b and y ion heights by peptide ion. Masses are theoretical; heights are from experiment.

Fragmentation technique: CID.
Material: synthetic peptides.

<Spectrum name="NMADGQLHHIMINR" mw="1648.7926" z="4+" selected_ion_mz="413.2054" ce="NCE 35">
<mz>175.119 246.091 267.147 289.162 307.501 317.128 323.689 335.484 345.196 373.178 392.218 402.246 406.889 432.155 434.193 454.553 460.748 468.910 489.176 492.568 502.722 512.591 517.290 533.286 559.264 581.319 609.830 617.235 624.784 646.370 681.326 702.862 783.429 867.378 1004.437 1033.572</mz>
<intensity>13 490 34 34 14 47 88 18 37 24 62 197 142 42 5 9 193 84 11 9 72 999 176 92 77 12 122 22 15 13 1 14 6 1 1 1</intensity>
<label>"y1+" "b2+" "y4++" "y2+" "y7+++" "b3+" "y5++" "b9+++" "y8+++" "b10+++" "y6++" "y3+" "y10+++" "b4+" "b8++" "b12+++" "y7++" "y12+++" "b5+" "b13+++" "b9++" "y13+++" "y8++" "y4+" "b10++" "y9++" "y10++" "b6+" "b11++" "y5+" "b12++" "y12++" "y6+" "b8+" "b9+" "y8+"</label>
</Spectrum>

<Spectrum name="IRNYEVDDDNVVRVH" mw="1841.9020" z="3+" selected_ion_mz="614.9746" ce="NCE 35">
<mz>206.127 255.145 255.661 270.192 274.153 305.195 338.674 362.217 384.235 388.208 411.246 419.730 445.722 477.244 503.235 510.315 534.757 547.299 560.749 584.291 609.383 617.770 667.305 676.341 716.839 723.426 730.344 775.410 787.366 794.889 838.453 844.424 865.416 890.437 953.480 1005.464 1068.507 1120.491 1167.575 1234.533 1333.602 1432.670</mz>
<intensity>8 46 46 22 30 40 20 75 26 24 237 114 41 157 22 957 45 57 60 95 42 19 250 242 11 106 25 174 48 438 50 999 3 175 28 98 33 125 3 112 18 6</intensity>
<label>"y3++" "y2+" "y4++" "b2+" "b4++" "y5++" "b5++" "y6++" "b3+" "b6++" "y3+" "y7++" "b7++" "y8++" "b8++" "y4+" "y9++" "b4+" "b9++" "y10++" "y5+" "b10++" "b11++" "b5+" "b12++" "y6+" "y12++" "b6+" "y13++" "b13++" "y7+" "b14++" "y14++" "b7+" "y8+" "b8+" "y9+" "b9+" "y10+" "b10+" "b11+" "b12+"</label>
</Spectrum>

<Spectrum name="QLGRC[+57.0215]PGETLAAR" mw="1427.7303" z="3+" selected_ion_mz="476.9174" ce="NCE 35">
<mz>175.119 228.140 242.150 246.156 266.166 299.171 317.193 359.198 385.192 407.725 430.277 449.714 455.272 487.740 500.237 531.325 556.779 565.790 592.298 594.301 615.303 627.817 650.843 660.367 712.356 717.389 769.377 814.442 898.420</mz>
<intensity>84 48 222 134 300 68 999 77 159 155 664 295 241 194 114 990 149 52 146 876 307 42 114 144 6 62 7 85 15</intensity>
<label>"y1+" "b4++" "b2+" "y2+" "y5++" "b3+" "y3+" "y7++" "b7++" "y8++" "y4+" "b8++" "b4+" "y9++" "b9++" "y5+" "b10++" "y10++" "b11++" "y11++" "b5+" "b12++" "y12++" "y6+" "b6+" "y7+" "b7+" "y8+" "b8+"</label>
</Spectrum>

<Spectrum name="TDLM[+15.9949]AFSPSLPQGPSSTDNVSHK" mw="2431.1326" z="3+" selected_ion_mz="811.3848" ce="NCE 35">
<mz>284.172 330.166 350.175 371.204 444.215 470.272 477.201 536.257 548.238 564.768 584.315 628.797 677.323 695.307 699.342 782.339 800.390 825.908 869.424 879.392 887.422 942.958 966.424 974.454 978.477 1051.994 1071.506 1079.508 1108.536 1143.521 1166.050 1176.561 1256.587 1304.619 1353.639 1361.641 1458.693 1545.725</mz>
<intensity>50 79 43 25 8 30 75 56 87 109 102 60 699 310 63 412 264 624 999 35 107 711 77 21 855 572 40 113 157 76 54 12 18 23 74 20 10 7</intensity>
<label>"y2+" "b3+" "y6++" "y3+" "y8++" "y4+" "b4+" "y10++" "b5+" "y11++" "y5+" "y12++" "y13++" "b6+" "y6+" "b7+" "y7+" "y16++" "y17++" "b8+" "y8+" "y18++" "b9+" "y9+" "y19++" "y20++" "y10+" "b10+" "y21++" "b22++" "y22++" "b11+" "y12+" "b12+" "y13+" "b13+" "b14+" "b15+"</label>
</Spectrum>

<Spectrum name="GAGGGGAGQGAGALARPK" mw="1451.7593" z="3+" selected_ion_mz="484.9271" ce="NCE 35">
<mz>147.113 186.087 236.156 243.109 244.166 300.130 328.216 357.152 392.245 400.267 420.756 428.189 471.304 484.785 485.210 513.296 548.815 577.325 584.388 605.836 613.269 634.347 653.834 655.425 662.858 670.290 698.376 712.446 741.327 783.484 798.349 840.505 869.386 968.564 982.470 1025.585</mz>
<intensity>27 95 18 86 69 135 39 151 155 198 164 230 142 8 8 423 215 476 237 324 432 691 72 88 999 131 41 47 48 26 51 26 17 3 14 1</intensity>
<label>"y1+" "b3+" "y4++" "b4+" "y2+" "b5+" "y6++" "b6+" "y8++" "y3+" "y9++" "b7+" "y4+" "y10++" "b8+" "y11++" "y12++" "y13++" "y5+" "y14++" "b9+" "y15++" "b17++" "y6+" "y16++" "b10+" "y17++" "y7+" "b11+" "y8+" "b12+" "y9+" "b13+" "y10+" "b14+" "y11+"</label>
</Spectrum>

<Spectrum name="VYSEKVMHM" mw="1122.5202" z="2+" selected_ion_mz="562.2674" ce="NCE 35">
<mz>259.117 263.139 287.117 304.158 323.164 350.171 387.685 418.158 419.212 431.202 479.214 487.742 512.733 517.226 607.309 645.321 706.377 774.364 837.417 861.396 974.476 1024.459</mz>
<intensity>4 245 146 3 35 63 5 99 16 516 175 452 571 161 43 192 80 123 176 999 63 59</intensity>
<label>"y4++" "b2+" "y2+" "b5++" "y5++" "b3+" "y6++" "y3+" "b7++" "y7++" "b4+" "b8++" "y8++" "y4+" "b5+" "y5+" "b6+" "y6+" "b7+" "y7+" "b8+" "y8+"</label>
</Spectrum>

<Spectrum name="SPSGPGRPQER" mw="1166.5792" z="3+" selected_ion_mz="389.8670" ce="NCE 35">
<mz>175.119 185.092 265.140 272.124 304.162 320.164 329.146 343.191 371.701 420.228 426.198 432.720 448.738 483.220 492.254 497.241 529.273 540.781 685.374 864.432</mz>
<intensity>8 139 2 17 1 8 66 2 27 229 1 2 212 313 999 22 7 67 1 1</intensity>
<label>"y1+" "b2+" "y4++" "b3+" "y2+" "b7++" "b4+" "y5++" "y6++" "y7++" "b5+" "b9++" "y8++" "b6+" "y9++" "b10++" "y4+" "y10++" "y5+" "b9+"</label>
</Spectrum>

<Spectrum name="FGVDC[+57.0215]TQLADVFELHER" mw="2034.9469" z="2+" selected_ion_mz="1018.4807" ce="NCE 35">
<mz>304.162 304.166 419.193 441.220 554.305 558.278 579.223 680.271 683.347 729.373 808.329 809.388 830.416 866.902 866.904 916.436 921.413 929.484 931.425 944.947 992.451 1044.511 1107.478 1115.548 1206.546 1228.632 1353.614 1356.691 1457.738 1482.657 1595.741 1617.769 1732.796 1732.800 1861.843 1888.886</mz>
<intensity>31 31 57 250 265 7 40 36 307 27 83 344 731 264 264 101 164 764 37 86 157 773 330 999 148 575 57 232 236 67 73 92 120 120 59 1</intensity>
<label>"y2+" "b3+" "b4+" "y3+" "y4+" "y9++" "b5+" "b6+" "y5+" "y12++" "b7+" "y13++" "y6+" "y14++" "b15++" "y15++" "b8+" "y7+" "b16++" "y16++" "b9+" "y8+" "b10+" "y9+" "b11+" "y10+" "b12+" "y11+" "y12+" "b13+" "b14+" "y13+" "y14+" "b15+" "b16+" "y16+"</label>
</Spectrum>

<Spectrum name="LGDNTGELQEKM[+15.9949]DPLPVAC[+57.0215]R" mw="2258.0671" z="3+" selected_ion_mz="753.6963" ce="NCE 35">
<mz>253.131 286.140 301.658 335.150 358.200 400.183 406.187 406.726 464.239 501.230 505.255 537.757 558.252 593.291 601.805 602.308 666.326 666.809 687.294 715.392 724.322 730.355 772.849 786.897 800.378 812.445 829.391 851.419 877.917 879.929 927.451 927.472 928.437 930.453 962.970 987.475 1042.985 1044.988 1057.480 1074.507 1185.575 1202.602 1331.645 1332.610 1447.637 1544.690 1657.774</mz>
<intensity>1 21 84 18 13 35 43 97 58 22 40 15 7 18 108 999 124 124 55 222 631 125 43 152 43 599 311 60 9 519 111 111 87 237 14 147 13 135 49 86 45 11 9 12 56 3 18</intensity>
<label>"y4++" "b3+" "y5++" "y2+" "y6++" "b4+" "y3+" "y7++" "y8++" "b5+" "y4+" "y9++" "b6+" "b11++" "y10++" "y5+" "y11++" "b12++" "b7+" "y6+" "b13++" "y12++" "b14++" "y13++" "b8+" "y7+" "b15++" "y14++" "b16++" "y15++" "b17++" "y8+" "b9+" "y16++" "b18++" "y17++" "b19++" "y18++" "b10+" "y9+" "b11+" "y10+" "y11+" "b12+" "b13+" "b14+" "b15+"</label>
</Spectrum>

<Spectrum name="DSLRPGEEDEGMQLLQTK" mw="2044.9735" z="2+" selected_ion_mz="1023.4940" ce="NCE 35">
<mz>316.150 376.219 472.251 489.303 500.223 524.279 564.744 569.304 593.255 602.387 626.326 646.314 658.775 722.804 730.446 739.346 755.368 779.346 787.872 835.888 861.486 884.411 899.917 918.508 922.465 965.981 999.438 1047.550 1128.480 1162.577 1185.502 1291.620 1316.542 1420.662 1444.601 1477.684 1557.685 1574.737 1670.769 1730.838 1798.828 1899.875</mz>
<intensity>2 38 118 71 3 4 2 4 16 52 11 3 39 125 30 8 98 181 31 87 20 123 22 117 46 999 332 208 135 54 59 64 112 7 131 5 168 104 195 2 83 15</intensity>
<label>"b3+" "y3+" "b4+" "y4+" "b9++" "y9++" "b10++" "b5+" "b11++" "y5+" "b6+" "y11++" "b12++" "b13++" "y6+" "y13++" "b7+" "b14++" "y14++" "b15++" "y7+" "b8+" "b16++" "y8+" "y16++" "y17++" "b9+" "y9+" "b10+" "y10+" "b11+" "y11+" "b12+" "y12+" "b13+" "y13+" "b14+" "y14+" "b15+" "y15+" "b16+" "b17+"</label>
</Spectrum>